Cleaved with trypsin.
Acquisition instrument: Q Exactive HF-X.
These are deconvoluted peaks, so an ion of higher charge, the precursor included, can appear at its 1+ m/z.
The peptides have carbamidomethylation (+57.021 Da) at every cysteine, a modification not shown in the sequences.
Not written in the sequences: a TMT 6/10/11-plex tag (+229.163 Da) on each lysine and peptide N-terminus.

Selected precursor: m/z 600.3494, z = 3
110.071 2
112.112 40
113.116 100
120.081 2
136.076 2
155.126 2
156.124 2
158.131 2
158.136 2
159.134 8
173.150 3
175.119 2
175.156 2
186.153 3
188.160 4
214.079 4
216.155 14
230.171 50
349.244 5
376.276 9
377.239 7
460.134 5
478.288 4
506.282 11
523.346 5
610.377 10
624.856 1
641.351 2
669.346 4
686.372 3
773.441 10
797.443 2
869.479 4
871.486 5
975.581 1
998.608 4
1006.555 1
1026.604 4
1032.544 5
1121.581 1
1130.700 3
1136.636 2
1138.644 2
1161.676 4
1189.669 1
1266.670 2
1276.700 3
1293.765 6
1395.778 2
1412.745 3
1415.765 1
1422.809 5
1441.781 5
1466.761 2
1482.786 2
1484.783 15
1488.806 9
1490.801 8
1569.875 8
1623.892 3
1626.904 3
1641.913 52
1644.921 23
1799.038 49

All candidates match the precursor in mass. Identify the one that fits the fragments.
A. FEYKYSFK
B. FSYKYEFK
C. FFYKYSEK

The peptide is FEYKYSFK (A). Totals of matched b and y ions: 13 for A, 5 for B and 3 for C.

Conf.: 99%
Annotated peaks: 230.17 whole tag | 1799.04 parent | 506.28 b2 | 773.44 y4 | 610.38 y3 | 376.28 y1 | 377.24 b1 | 1293.77 y6 | 523.35 y2 | 1422.81 y7 | 349.24 a1 | 1026.60 b4 | 998.61 a4 | 478.29 a2 | 669.35 b3 | 1161.68 a5 | 1130.70 y5 | 1276.70 b6 | 120.08 immonium F | 641.35 a3 | 136.08 immonium Y | 1189.67 b5